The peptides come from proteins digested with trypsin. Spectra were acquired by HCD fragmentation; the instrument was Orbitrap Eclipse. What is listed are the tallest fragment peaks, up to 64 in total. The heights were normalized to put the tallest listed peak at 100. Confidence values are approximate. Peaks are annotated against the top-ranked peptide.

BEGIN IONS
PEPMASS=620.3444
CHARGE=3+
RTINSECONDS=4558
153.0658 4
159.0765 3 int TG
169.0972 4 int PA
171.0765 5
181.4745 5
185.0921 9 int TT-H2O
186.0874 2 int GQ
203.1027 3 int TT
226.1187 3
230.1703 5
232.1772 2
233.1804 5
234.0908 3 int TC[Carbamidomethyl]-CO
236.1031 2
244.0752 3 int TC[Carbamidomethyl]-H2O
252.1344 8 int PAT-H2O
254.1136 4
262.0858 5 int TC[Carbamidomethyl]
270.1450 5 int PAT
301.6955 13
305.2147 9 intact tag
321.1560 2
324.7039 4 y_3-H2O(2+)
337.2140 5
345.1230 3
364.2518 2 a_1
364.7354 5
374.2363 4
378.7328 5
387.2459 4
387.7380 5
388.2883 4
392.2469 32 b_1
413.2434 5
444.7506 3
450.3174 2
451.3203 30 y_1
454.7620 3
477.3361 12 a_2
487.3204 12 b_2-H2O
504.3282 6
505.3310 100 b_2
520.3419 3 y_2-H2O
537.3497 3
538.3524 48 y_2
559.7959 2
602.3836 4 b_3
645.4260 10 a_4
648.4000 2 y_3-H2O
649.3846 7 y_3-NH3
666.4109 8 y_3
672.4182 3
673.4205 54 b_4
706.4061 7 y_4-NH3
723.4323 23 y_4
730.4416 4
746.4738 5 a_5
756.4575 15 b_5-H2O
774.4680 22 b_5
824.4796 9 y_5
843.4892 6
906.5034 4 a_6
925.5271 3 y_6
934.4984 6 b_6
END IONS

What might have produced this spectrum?
[TMTpro]-SLPATC[Carbamidomethyl]TTGQSK[TMTpro]
Probability correct: 0.99

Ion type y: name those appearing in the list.
y1, y2, y3, y4, y5 and y6.

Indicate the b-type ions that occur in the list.
b1, b2, b3, b4, b5 and b6.

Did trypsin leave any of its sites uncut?
The peptide contains none.

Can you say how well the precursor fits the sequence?
Using the theoretical m/z of 620.3445, one obtains an error of -0.1 ppm.